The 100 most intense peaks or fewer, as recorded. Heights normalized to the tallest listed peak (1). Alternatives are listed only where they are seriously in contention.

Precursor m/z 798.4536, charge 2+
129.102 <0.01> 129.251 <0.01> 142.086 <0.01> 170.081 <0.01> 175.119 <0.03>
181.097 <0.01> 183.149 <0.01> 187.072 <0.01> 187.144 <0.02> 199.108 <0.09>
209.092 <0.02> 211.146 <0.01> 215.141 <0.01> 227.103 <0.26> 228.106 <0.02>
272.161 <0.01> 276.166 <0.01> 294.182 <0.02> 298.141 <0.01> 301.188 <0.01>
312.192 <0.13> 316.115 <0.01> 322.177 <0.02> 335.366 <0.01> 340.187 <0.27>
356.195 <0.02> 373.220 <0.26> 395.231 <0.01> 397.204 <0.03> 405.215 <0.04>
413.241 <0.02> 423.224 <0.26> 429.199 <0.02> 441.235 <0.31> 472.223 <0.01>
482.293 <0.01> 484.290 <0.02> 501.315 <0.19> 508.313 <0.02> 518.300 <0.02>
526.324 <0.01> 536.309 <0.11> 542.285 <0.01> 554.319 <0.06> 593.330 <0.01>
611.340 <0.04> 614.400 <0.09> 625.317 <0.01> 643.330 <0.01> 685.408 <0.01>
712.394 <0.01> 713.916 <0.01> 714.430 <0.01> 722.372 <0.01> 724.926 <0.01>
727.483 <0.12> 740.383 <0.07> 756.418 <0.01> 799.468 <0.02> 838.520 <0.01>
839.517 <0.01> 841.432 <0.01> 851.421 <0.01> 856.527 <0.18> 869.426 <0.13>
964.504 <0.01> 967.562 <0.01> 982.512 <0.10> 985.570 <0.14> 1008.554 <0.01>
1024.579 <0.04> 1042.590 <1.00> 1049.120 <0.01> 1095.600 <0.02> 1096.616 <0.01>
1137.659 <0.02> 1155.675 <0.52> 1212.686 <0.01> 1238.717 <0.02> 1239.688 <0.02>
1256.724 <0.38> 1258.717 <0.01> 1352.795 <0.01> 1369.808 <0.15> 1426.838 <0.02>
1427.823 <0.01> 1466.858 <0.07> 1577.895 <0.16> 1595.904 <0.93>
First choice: EPLISAEVQDLLLR [90%]
Formula: C71H122N18O23; Calculated monoisotopic mass: 1594.8930 Da; Precursor error: -0.2 ppm; Explained intensity: 42%; Backbone bonds with an ion: 6 of 13; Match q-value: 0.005; Termini: one end was not made by the enzyme; Order not shown by the fragments: I4-A6, V8-L13
Interpreted peaks: 175.119 is y1 | 199.108 is a2 | 209.092 is b2-H2O | 227.103 is b2 | 228.106 is b2 M+1 | 272.161 is internal ISA | 312.192 is a3 | 322.177 is b3-H2O | 340.187 is b3 | 593.330 is b6-H2O | 611.340 is b6 | 685.408 is y12++ | 712.394 is a7 | 722.372 is b7-H2O | 724.926 is y13-H2O++ | 740.383 is b7 | 838.520 is y7-H2O | 856.527 is y7 | 967.562 is y8-H2O | 985.570 is y8 | 1238.717 is y11-H2O | 1239.688 is y11-NH3 | 1256.724 is y11 | 1369.808 is y12 | 1466.858 is y13 | 1595.904 is p

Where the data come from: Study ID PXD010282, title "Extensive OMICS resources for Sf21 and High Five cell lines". Species listed for the study: Spodoptera frugiperda and Trichoplusia ni. The sample: strain: High Five; material: cells; extract: tryptic peptides, high pH reversed-phase prefractionated; method: MaxQuant Andromeda peak list, HCD FTMS. Proteolytic enzyme: trypsin. Fragment m/z values are singly charged equivalents where a charge could be assigned, and as recorded otherwise.